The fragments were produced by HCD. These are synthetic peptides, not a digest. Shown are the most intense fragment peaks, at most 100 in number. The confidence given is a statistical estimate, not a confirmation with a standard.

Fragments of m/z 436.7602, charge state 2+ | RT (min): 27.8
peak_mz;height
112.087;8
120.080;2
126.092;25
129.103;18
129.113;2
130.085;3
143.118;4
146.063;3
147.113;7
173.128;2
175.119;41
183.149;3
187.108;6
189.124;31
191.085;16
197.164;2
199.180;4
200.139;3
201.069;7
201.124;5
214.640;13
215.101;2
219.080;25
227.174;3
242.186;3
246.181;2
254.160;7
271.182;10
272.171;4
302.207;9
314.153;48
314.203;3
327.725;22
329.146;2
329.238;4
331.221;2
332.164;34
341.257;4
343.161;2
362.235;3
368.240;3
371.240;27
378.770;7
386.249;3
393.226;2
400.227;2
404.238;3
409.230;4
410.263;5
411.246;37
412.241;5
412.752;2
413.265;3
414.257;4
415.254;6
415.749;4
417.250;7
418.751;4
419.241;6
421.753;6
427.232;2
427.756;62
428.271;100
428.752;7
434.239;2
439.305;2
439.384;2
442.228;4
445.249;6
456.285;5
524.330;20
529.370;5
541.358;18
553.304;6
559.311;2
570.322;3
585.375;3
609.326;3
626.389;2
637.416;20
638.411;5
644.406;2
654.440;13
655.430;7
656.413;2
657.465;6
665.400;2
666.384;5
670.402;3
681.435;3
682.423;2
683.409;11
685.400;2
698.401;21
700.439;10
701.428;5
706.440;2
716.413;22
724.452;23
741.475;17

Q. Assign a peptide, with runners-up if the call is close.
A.
1. MSLLPRR	99%

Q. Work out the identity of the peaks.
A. {"112.087": "R-NH3 immonium", "129.113": "R immonium", "173.128": "SL-CO internal", "175.119": "y1", "191.085": "a2", "199.180": "LL-CO internal", "201.069": "b2-H2O", "201.124": "SL internal", "219.080": "b2", "227.174": "LL internal", "254.160": "PR internal", "271.182": "y4++", "314.153": "b3-H2O", "327.725": "y5++", "331.221": "y2", "332.164": "b3", "362.235": "y6-H2O++", "371.240": "y6++", "410.263": "y3-H2O", "411.246": "y3-NH3", "417.250": "a4", "427.756": "prec-H2O++", "428.271": "y3", "445.249": "b4", "524.330": "y4-NH3", "541.358": "y4", "637.416": "y5-NH3", "654.440": "y5", "698.401": "b6", "724.452": "y6-NH3", "741.475": "y6"}

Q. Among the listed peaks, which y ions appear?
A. y1, y2, y3, y4, y5 and y6.

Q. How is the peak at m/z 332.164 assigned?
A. It is b3 at m/z 332.164: the first 3 residues (MSL), charge 1+.

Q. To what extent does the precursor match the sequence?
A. Theoretical m/z = 436.7604, thus error = -0.4 ppm.